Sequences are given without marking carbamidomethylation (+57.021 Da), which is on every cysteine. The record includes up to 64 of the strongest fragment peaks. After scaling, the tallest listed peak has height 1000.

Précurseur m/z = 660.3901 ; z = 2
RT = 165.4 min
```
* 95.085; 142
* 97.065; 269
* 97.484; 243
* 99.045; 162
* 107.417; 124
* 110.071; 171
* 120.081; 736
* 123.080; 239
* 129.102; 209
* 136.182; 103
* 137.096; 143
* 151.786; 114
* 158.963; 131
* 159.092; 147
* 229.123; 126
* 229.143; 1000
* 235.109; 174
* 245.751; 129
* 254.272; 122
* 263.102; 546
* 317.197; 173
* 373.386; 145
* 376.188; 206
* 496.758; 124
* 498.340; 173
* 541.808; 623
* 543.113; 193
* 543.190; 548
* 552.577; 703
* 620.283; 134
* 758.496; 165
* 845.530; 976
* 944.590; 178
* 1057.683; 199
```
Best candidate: FDLVSFIPLLR, near certain
Modified residues: none | Molecular formula: C65H102N14O15 | Explained intensity: 35% | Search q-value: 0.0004 | Measured neutral mass: 1318.766 Da | Order taken from the database: F1-D2, F6-I7, P8-R11
Annotated peaks: 120.081 [imm F] | 235.109 [a2] | 263.102 [b2] | 376.188 [b3] | 498.340 [y4] | 758.496 [y6] | 845.530 [y7] | 944.590 [y8] | 1057.683 [y9]

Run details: The sample is from Mus musculus. Anti-Anks3 immunoprecipitation with Protein G magnetic beads; SDS-PAGE, 75 kDa band excised, in-gel reduction, alkylation and trypsin digestion; nanoACQUITY C18 nanoLC, Orbitrap HCD MS/MS, label-free quantitation, triplicate injections. Sample details: strain: Pkd1 flox/flox; Pax8rtTA; TetOCre; material: primary kidney cell culture; extract: anti-Anks3 immunoprecipitate, 75 kDa gel band. Digestion of the proteins employed trypsin. Measurements were performed with Q Exactive Plus as the instrument.